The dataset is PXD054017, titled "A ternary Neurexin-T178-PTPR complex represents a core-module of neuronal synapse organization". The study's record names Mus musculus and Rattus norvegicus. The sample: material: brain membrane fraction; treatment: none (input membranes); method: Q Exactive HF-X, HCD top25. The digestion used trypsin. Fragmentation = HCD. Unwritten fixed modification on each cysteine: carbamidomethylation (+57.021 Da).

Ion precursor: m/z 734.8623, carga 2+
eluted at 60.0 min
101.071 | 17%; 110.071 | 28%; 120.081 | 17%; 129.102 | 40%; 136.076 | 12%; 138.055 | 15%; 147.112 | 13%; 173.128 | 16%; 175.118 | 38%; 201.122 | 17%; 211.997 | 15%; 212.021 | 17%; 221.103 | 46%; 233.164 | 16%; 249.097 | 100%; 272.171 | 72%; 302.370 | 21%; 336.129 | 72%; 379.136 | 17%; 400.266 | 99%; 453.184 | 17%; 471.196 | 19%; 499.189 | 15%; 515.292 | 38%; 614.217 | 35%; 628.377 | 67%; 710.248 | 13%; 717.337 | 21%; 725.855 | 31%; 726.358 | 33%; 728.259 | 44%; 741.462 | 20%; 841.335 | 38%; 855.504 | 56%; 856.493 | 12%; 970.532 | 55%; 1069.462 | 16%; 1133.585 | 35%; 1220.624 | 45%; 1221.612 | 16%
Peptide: (-17.03)-QHSYDNILDKPR, probability 99%
Formula: C64H97N19O21
Labelled peaks: 101.071 -> Q immonium | 110.071 -> H immonium | 136.076 -> Y immonium | 175.118 -> y1 | 221.103 -> a2 | 249.097 -> b2 | 272.171 -> y2 | 336.129 -> b3 | 400.266 -> y3 | 471.196 -> a4 | 499.189 -> b4 | 515.292 -> y4 | 614.217 -> b5 | 628.377 -> y5 | 710.248 -> b6-H2O | 725.855 -> p-H2O²⁺ | 726.358 -> p-NH3²⁺ | 728.259 -> b6 | 741.462 -> y6 | 841.335 -> b7 | 855.504 -> y7 | 970.532 -> y8 | 1069.462 -> b9 | 1133.585 -> y9 | 1220.624 -> y10 | 1221.612 -> y10 iso1